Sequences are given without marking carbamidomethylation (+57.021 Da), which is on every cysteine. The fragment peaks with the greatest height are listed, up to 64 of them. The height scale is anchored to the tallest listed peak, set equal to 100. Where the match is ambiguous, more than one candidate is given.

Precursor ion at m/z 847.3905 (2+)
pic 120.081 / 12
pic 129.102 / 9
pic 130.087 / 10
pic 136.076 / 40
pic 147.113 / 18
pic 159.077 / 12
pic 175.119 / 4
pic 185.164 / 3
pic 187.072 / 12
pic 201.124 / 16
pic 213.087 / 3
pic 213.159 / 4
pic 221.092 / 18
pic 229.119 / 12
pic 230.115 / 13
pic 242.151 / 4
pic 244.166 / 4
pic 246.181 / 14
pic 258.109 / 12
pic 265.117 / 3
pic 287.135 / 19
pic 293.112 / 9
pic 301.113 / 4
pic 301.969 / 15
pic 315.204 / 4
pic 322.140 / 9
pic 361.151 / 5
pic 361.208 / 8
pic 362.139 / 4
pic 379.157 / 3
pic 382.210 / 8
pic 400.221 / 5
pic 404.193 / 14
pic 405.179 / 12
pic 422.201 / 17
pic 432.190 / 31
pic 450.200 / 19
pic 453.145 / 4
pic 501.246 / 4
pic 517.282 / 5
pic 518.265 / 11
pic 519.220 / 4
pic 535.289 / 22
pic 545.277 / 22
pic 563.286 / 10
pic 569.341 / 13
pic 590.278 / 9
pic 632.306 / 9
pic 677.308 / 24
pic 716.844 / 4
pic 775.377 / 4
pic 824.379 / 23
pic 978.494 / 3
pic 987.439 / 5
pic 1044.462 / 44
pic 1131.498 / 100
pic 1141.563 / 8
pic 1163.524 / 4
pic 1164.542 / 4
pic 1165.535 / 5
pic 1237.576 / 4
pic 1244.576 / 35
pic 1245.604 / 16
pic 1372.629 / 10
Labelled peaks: 147.113 = y1 +K, 246.181 = y2 +V, 361.208 = y3 +D, 590.278 = y5 +ND, 677.308 = y6 +S, 824.379 = y7 +F, 987.439 = y8 +Y, 1044.462 = y9 +G, 1131.498 = y10 +S, 1244.576 = y11 +I, 1372.629 = y13 +GA, 221.092 = b2 +YG, 322.140 = b3 +T, 379.157 = b4 +G, 450.200 = b5 +A, 563.286 = b6 +I, 129.102 = y1-H2O, 130.087 = y1-NH3, 361.151 = b4-H2O, 432.190 = b5-H2O, 545.277 = b6-H2O, 632.306 = b7-H2O, 422.201 = a5, 535.289 = a6, 159.077 = internal GT, 201.124 = internal IS, 230.115 = internal TGA, 242.151 = internal GAI, 287.135 = internal GTGA, 120.081 = immonium F, 136.076 = immonium Y
Peptide call: YGTGAISGYFSNDDVK, probability 0.99
Molecular formula: C75H108N18O27
Monoisotopic mass: 1692.7631 Da
Matched intensity: 72%
Bond coverage: 13 of 15
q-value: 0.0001
Stretches of unproven order: Y1-G2, N12-D13

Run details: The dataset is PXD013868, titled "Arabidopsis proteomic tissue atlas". Sample organism: Arabidopsis thaliana. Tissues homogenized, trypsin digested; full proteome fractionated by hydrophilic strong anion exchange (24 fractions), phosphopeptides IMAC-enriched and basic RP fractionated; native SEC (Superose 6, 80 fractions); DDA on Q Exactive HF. Enzyme: trypsin. For these measurements the instrument was Q Exactive HF and fragmentation was done by HCD.